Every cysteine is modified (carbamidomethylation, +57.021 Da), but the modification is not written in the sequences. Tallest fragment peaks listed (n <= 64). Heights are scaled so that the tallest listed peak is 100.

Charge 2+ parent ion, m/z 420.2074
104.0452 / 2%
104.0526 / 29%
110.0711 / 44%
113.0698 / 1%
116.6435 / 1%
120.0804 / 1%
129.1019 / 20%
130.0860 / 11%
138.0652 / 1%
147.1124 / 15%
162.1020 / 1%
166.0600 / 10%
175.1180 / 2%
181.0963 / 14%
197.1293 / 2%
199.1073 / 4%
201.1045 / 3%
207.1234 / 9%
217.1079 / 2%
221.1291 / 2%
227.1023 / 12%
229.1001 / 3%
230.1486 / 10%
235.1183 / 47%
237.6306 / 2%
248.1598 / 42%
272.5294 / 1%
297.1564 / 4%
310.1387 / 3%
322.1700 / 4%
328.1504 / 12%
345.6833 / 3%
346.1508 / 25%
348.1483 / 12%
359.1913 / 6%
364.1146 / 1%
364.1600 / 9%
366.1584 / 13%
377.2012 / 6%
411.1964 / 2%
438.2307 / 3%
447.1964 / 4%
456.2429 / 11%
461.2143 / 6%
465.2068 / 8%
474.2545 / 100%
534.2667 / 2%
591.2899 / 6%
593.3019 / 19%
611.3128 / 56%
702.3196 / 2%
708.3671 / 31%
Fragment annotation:
104.05	imm(M)
110.07	imm(H)
129.10	y(1)-H2O+
130.09	y(1)-NH3+
147.11	y(1)+
199.11	internal PE-CO
201.10	a(2)+
207.12	internal PH-CO
227.10	internal PE
229.10	b(2)+
230.15	y(2)-H2O+
235.12	internal PH
237.63	y(4)++
248.16	y(2)+
297.16	y(5)-H2O++
310.14	internal PET-H2O
328.15	internal PET
345.68	y(6)-H2O++
346.15	internal HPE-H2O
348.15	b(3)-H2O+
359.19	y(3)-H2O+
364.16	internal HPE
366.16	b(3)+
377.20	y(3)+
411.20	precursor-H2O++
456.24	y(4)-H2O+
461.21	internal PHPE
465.21	internal HPET
474.25	y(4)+
593.30	y(5)-H2O+
611.31	y(5)+
708.37	y(6)+
Assignment: MPHPETK (0.99)
Calculated mass: 838.4007 Da
Precursor mass error: -0.6 ppm
Bond coverage: 6 of 6
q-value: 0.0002

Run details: Digestion enzyme: trypsin. For these measurements the instrument was Orbitrap Fusion Lumos.